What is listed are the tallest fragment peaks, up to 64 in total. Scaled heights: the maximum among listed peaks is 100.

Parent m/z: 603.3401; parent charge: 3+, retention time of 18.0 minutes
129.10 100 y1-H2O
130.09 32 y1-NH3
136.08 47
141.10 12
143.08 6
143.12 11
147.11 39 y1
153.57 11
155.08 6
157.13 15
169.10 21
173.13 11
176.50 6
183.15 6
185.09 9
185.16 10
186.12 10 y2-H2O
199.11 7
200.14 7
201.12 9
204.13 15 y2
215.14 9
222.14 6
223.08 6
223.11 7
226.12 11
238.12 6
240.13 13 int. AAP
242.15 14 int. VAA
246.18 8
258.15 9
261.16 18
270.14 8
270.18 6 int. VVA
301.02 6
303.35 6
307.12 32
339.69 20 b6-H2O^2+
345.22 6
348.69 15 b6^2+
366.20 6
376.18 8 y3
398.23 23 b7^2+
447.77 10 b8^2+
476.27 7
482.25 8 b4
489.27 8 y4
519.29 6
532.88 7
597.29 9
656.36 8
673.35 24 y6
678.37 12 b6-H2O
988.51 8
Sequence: RTSHITVVVAAPSLD(+57.02)GK
Confidence: favoured
Neutral mass: 1806.998 Da

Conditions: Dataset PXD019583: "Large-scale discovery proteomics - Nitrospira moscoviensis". This one is from Nitrospira moscoviensis. The sample: strain: M-1; genome: NZ_CP011801.1; material: cells; medium: NOB mineral salts medium with nitrite; setting: membrane bioreactor, steady state; extract: membrane protein fraction (DDM solubilised). Digestion was done with trypsin. The instrument used was Q Exactive.